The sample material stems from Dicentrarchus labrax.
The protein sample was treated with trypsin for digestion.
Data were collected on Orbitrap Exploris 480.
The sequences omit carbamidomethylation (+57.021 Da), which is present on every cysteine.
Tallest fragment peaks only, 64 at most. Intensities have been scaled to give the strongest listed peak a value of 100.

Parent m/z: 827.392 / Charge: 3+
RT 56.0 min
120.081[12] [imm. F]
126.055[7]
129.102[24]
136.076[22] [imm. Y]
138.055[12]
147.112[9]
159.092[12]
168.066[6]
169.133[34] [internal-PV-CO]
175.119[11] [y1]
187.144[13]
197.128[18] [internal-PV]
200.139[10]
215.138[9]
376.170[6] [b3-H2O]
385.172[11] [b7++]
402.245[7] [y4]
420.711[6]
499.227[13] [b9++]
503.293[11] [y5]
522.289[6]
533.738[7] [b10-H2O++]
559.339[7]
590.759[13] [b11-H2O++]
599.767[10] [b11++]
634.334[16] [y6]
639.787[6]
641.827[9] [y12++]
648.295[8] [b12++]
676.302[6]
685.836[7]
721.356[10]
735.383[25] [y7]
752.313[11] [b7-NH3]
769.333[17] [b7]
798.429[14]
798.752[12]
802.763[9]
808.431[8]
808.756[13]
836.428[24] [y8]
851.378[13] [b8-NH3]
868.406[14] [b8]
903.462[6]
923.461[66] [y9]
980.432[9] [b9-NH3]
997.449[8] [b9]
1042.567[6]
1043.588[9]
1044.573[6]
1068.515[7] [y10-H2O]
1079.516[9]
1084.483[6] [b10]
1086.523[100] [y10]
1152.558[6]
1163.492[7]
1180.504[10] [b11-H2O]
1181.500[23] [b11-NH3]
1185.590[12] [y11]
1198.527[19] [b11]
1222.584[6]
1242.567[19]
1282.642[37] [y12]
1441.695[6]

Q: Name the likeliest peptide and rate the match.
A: QQHGGNFVESNPVYSTTMTGGLR [confident]